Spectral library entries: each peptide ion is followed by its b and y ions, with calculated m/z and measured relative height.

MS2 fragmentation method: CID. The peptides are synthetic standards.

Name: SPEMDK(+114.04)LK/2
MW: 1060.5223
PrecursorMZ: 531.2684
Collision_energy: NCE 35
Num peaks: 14
185.092 12 b2
260.197 8 y2
314.135 26 b3
401.674 11 b6²⁺
439.226 5 y6²⁺
445.175 9 b4
487.752 100 y7²⁺
502.335 38 y3
560.202 13 b5
617.362 46 y4
748.402 52 y5
802.340 6 b6
877.445 37 y6
915.424 16 b7

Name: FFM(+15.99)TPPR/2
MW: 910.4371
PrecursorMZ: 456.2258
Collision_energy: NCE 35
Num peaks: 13
175.119 3 y1
235.640 1 y4²⁺
272.172 4 y2
295.144 36 b2
309.157 14 y5²⁺
369.224 56 y3
382.692 20 y6²⁺
442.180 29 b3
470.272 68 y4
543.227 20 b4
617.308 100 y5
737.333 1 b6
764.376 5 y6

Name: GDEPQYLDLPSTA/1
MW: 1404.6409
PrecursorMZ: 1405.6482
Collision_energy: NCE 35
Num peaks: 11
690.273 2 b6
716.383 1 y7
803.357 8 b7
879.446 3 y8
918.384 9 b8
1031.468 100 b9
1104.557 10 y10
1128.521 3 b10
1215.553 4 b11
1233.600 1 y11
1316.600 20 b12

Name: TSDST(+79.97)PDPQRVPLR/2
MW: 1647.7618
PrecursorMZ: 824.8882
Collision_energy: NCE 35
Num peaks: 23
304.114 2 b3
385.256 12 y3
433.272 78 y7²⁺
484.324 9 y4
490.785 1 y8²⁺
539.312 100 y9²⁺
572.160 1 b5
629.819 2 y10²⁺
632.764 2 b11²⁺
640.425 3 y5
673.335 13 y11²⁺
681.290 3 b12²⁺
730.848 20 y12²⁺
737.832 1 b13²⁺
768.484 3 y6
774.364 1 y13²⁺
784.240 25 b7
865.537 59 y7
1009.351 3 b9
1077.616 8 y9
1165.452 3 b10
1264.521 7 b11
1474.657 2 b13

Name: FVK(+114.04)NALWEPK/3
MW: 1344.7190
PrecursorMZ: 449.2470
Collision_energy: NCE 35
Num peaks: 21
244.166 7 y2
245.145 2 b3²⁺
247.144 7 b2
280.147 7 y4²⁺
336.689 10 y5²⁺
337.685 11 b5²⁺
372.208 13 y6²⁺
373.208 5 y3
394.227 41 b6²⁺
429.229 2 y7²⁺
487.266 4 b7²⁺
489.282 2 b3
550.298 23 y8²⁺
551.788 5 b8²⁺
559.287 100 y4
599.833 2 y9²⁺
603.325 6 b4
672.372 11 y5
674.362 11 b5
743.409 1 y6
787.446 3 b6

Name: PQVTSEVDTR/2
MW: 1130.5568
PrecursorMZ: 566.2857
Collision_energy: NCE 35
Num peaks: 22
175.119 5 y1
226.119 60 b2
276.167 97 y2
310.156 1 y5²⁺
325.187 35 b3
353.672 2 y6²⁺
391.194 9 y3
404.196 3 y7²⁺
426.235 13 b4
453.730 7 y8²⁺
490.262 27 y4
513.267 16 b5
517.759 12 y9²⁺
619.305 17 y5
642.309 8 b6
706.337 38 y6
741.378 11 b7
807.384 83 y7
856.405 75 b8
906.453 100 y8
957.452 3 b9
1034.511 8 y9

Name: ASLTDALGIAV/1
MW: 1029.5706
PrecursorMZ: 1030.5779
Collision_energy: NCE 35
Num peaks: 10
472.313 2 y5
488.235 1 b5
543.350 2 y6
559.272 2 b6
658.377 2 y7
672.356 9 b7
729.378 15 b8
759.425 1 y8
842.462 100 b9
913.499 54 b10

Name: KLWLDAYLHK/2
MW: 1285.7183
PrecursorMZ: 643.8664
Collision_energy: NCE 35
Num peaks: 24
242.186 12 b2
284.172 12 y2
316.182 1 y5²⁺
364.211 3 b6²⁺
397.256 10 y3
428.266 10 b3
430.237 5 y7²⁺
445.742 4 b7²⁺
502.284 5 b8²⁺
523.277 23 y8²⁺
541.350 23 b4
560.319 15 y4
570.814 58 b9²⁺
579.819 100 y9²⁺
631.356 84 y5
656.377 23 b5
727.414 16 b6
746.383 48 y6
859.467 44 y7
890.477 11 b7
1003.561 40 b8
1045.547 73 y8
1140.620 36 b9
1158.631 41 y9

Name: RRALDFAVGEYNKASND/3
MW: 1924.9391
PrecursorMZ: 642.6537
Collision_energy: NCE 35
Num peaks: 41
248.088 4 y2
249.169 6 b4²⁺
306.682 100 b5²⁺
313.210 3 b2
335.120 5 y3
380.217 7 b6²⁺
384.247 5 b3
406.157 6 y4
415.735 31 b7²⁺
465.269 40 b8²⁺
470.704 9 y8²⁺
493.780 10 b9²⁺
497.331 4 b4
499.215 8 y9²⁺
534.252 8 y5
548.749 10 y10²⁺
558.301 81 b10²⁺
584.267 18 y11²⁺
612.358 29 b5
648.295 5 y6
657.802 4 y12²⁺
696.855 57 b12²⁺
715.315 6 y13²⁺
759.426 6 b6
760.902 70 b13²⁺
771.857 13 y14²⁺
796.421 47 b14²⁺
807.376 5 y15²⁺
811.358 17 y7
830.463 24 b7
839.937 21 b15²⁺
885.426 5 y16²⁺
896.958 20 b16²⁺
929.532 4 b8
940.401 7 y8
986.553 3 b9
997.422 13 y9
1096.491 3 y10
1115.596 4 b10
1167.528 2 y11
1314.596 19 y12

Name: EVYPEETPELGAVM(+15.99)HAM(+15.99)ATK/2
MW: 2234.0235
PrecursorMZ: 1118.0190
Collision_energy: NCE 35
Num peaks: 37
466.233 3 y4
537.270 5 y5
618.277 3 b5
674.329 6 y6
694.339 4 y13²⁺
744.863 7 y14²⁺
747.320 7 b6
809.384 3 y15²⁺
821.364 14 y7
848.367 15 b7
849.888 6 b15²⁺
873.906 2 y16²⁺
920.433 11 y8
922.432 100 y17²⁺
945.420 5 b8
958.924 4 b17²⁺
991.470 6 y9
994.442 4 b18²⁺
1003.964 24 y18²⁺
1044.966 13 b19²⁺
1048.491 23 y10
1053.498 20 y19²⁺
1074.463 6 b9
1161.575 9 y11
1187.547 8 b10
1244.568 2 b11
1290.618 1 y12
1315.605 3 b12
1387.671 65 y13
1414.674 3 b13
1488.719 19 y14
1561.709 2 b14
1617.761 3 y15
1698.768 2 b15
1746.804 2 y16
1769.805 2 b16
1843.856 4 y17

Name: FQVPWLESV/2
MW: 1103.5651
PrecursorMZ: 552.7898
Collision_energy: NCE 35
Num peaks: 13
205.118 15 y2
276.134 25 b2
334.161 48 y3
375.203 78 b3
447.245 16 y4
472.255 7 b4
633.324 4 y5
658.335 24 b5
730.377 100 y6
771.419 48 b6
829.445 2 y7
900.461 30 b7
987.493 9 b8

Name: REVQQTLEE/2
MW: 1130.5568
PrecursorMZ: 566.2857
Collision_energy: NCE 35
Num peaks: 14
277.103 29 y2
371.696 5 b6²⁺
385.219 8 b3
390.187 10 y3
428.238 12 b7²⁺
491.235 19 y4
492.759 95 b8²⁺
513.278 14 b4
619.293 10 y5
641.337 22 b5
742.384 22 b6
747.352 3 y6
855.468 100 b7
984.511 51 b8